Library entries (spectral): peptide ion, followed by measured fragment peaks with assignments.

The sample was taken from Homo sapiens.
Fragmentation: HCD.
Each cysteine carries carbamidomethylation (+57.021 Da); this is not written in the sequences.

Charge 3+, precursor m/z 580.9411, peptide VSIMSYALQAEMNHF
110.071 92 immonium H
120.081 100 immonium F
129.102 25
136.076 66 immonium Y
155.081 24
156.076 18
157.133 22
159.113 34 a2+
169.133 17
173.092 15 internal AE-CO
173.128 23 internal SI-CO
187.107 31 b2+
201.086 16 internal AE
201.123 21 internal SI
213.087 28
223.107 37 internal SY-CO
224.114 17 internal NH-CO
235.082 27
242.150 30 internal LQ
251.102 31 internal SY
252.109 34 internal NH
282.181 49 b3-H2O+
285.134 32 y2-H2O+
303.144 96 y2+
304.130 21 internal SYA-H2O
314.151 16 internal SIM-H2O
322.139 40 internal SYA
332.163 16 internal SIM
364.132 29 internal MSY-H2O
366.124 15
382.145 16 internal MSY
383.140 22
383.178 15
400.160 27 y3-NH3+
401.185 26
417.182 31 y3+
429.680 22 y7-H2O++
442.241 27
494.181 18
504.245 18
513.188 23
514.265 16
531.202 29 y4-NH3+
546.238 39
548.228 54 y4+
555.234 27
555.325 20
556.223 16
564.245 18
583.228 27
585.302 22
617.266 16
635.284 59
642.235 15
659.258 30 y5-H2O+
660.249 21 y5-NH3+
663.320 16 b6-H2O+
677.267 34 y5+
731.280 30 y6-NH3+
734.353 28 b7-H2O+
748.304 91 y6+
752.368 15 b7+
858.356 18 y7-H2O+
859.341 52 y7-NH3+
Chance of being right: 99%

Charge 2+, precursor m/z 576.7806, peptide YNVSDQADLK
110.073 3
129.103 6 y1-H2O+
130.087 2 y1-NH3+
136.076 100 immonium Y
147.113 5 y1+
148.069 2
153.494 2
175.120 7
185.165 12
186.124 3
191.083 2
193.900 2
199.145 3
201.124 3 internal DL-CO
210.350 3
213.160 13
229.120 3 internal DL
233.092 29
247.107 3
250.119 7 a2+
260.198 20 y2+
261.088 14 b2-NH3+
265.119 18
278.114 93 b2+
331.122 3
332.161 7
346.178 4
375.224 8 y3+
413.222 7
430.163 3
446.263 7 y4+
447.183 4
451.210 3
510.699 4
517.192 8
526.311 4
534.230 5
546.301 7
557.297 5 y5-NH3+
568.772 5
574.322 13 y5+
616.257 6
631.358 23
632.353 5
683.359 8
689.349 34 y6+
754.403 6
760.390 26
776.378 76 y7+
779.893 5
825.435 18
836.986 4
859.463 16
875.451 61 y8+
939.523 12
989.487 23 y9+
1173.221 4
Chance of being right: 99%

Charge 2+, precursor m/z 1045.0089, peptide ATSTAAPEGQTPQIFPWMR
171.076 6
173.091 8 b2+
175.118 7 y1+
199.107 9 internal TP
224.102 4
226.117 7 internal PQ
227.101 12 internal PE
242.113 11 b3-H2O+
244.128 9 internal TAA
260.123 3 b3+
284.007 7
284.123 5 internal PEG
295.138 3
297.154 6
313.024 9
313.149 6
315.166 11
325.149 6
331.160 5 internal STAA
343.161 9 b4-H2O+
351.165 3
369.177 8 internal AAPE
378.175 7
384.187 8 internal GQTP
396.187 15
402.195 4
412.181 12 internal PEGQ
414.197 22 b5-H2O+
432.210 13 b5+
440.211 8
449.213 8
450.202 5
458.221 5
467.224 23
468.216 6
483.218 3
485.234 26 b6-H2O+
495.217 9
503.246 9 b6+
513.229 10 internal PEGQT
572.262 5 y4-NH3+
584.266 5
589.290 78 y4+
591.287 5
736.357 47 y5+
738.350 6
784.880 5 y13-H2O++
785.382 9 y13-NH3++
793.889 36 y13++
829.404 8 y14++
829.913 9 y14++ isotope
849.440 7 y6+
851.428 5
998.470 6
1015.464 5 b11+
1074.552 75 y8+
1175.601 24 y9+
1303.653 6 y10+
1360.676 20 y11+
1489.720 7 y12+
1568.755 5 y13-H2O+
1569.755 6 y13-NH3+
1586.772 100 y13+
1657.821 14 y14+
Chance of being right: 99%

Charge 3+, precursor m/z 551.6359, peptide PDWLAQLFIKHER
120.081 58 immonium F
129.102 47
136.076 49
159.092 47 immonium W
169.133 19
175.119 30 y1+
185.092 57 a2+
191.118 32
200.103 17 internal AQ
213.087 96 b2+
217.137 20
232.061 11
239.094 42
272.175 30 internal WL-CO
279.019 10
296.103 9
297.030 11
300.171 11 internal WL
302.113 39 internal DW
304.162 11 y2+
313.187 22 internal LAQ
330.953 11
346.929 35
370.122 9
399.167 39 b3+
406.950 10
415.193 11
415.245 12
430.931 24
441.221 60 y3+
454.972 52
471.784 17 y7++
479.971 35
490.955 30
496.991 28
506.978 23
507.975 34
509.989 38
512.250 18 b4+
522.269 9
527.299 9 y8-NH3++
569.314 64 y4+
571.328 100 y9++
614.284 20
627.869 65 y10++
636.297 20
637.335 8
641.383 18
682.402 53 y5+
704.934 27
709.327 10
711.344 11 b6+
717.833 20
718.330 32
720.907 87 y11++
763.466 8
770.445 21
770.957 8
778.424 71 y12++
778.923 79 y12++ isotope
829.468 79 y6+
942.548 54 y7+
1070.611 25 y8+
1141.653 46 y9+
Chance of being right: 99%

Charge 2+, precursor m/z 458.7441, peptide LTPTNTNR
110.072 4
116.071 2
120.081 10
125.107 7
129.102 10
130.086 1
136.075 2
142.122 36
147.113 2
152.107 13
153.101 1
158.093 3 y1-NH3+
169.134 7
171.113 21 internal TP-CO
173.129 2
175.119 16 y1+
181.096 7 internal TP-H2O
183.149 2
187.144 37 a2+
197.128 4 b2-H2O+
199.107 18 internal TP
201.123 1
209.091 2
211.144 2
215.138 17 b2+
216.098 2 internal TN
233.165 2
244.165 2
272.136 4 y2-NH3+
272.171 7
289.161 6 y2+
294.148 1 y5-H2O++
295.138 2 internal PTN-H2O
313.150 4 internal PTN
342.676 4 y6-H2O++
343.169 6 y6-NH3++
351.679 67 y6++
373.182 2 y3-NH3+
389.677 1
390.209 15 y3+
398.189 2
407.201 1
438.570 1
486.241 2 y4-H2O+
487.229 9 y4-NH3+
504.251 73 y4+
519.290 2
561.272 5
579.297 1
587.288 9 y5-H2O+
588.273 9 y5-NH3+
597.273 1
598.258 2
605.299 100 y5+
615.282 20
616.278 5
640.311 1
658.327 2
667.322 1
668.311 1
684.339 8 y6-H2O+
685.329 7 y6-NH3+
702.352 96 y6+
813.382 6
Chance of being right: 99%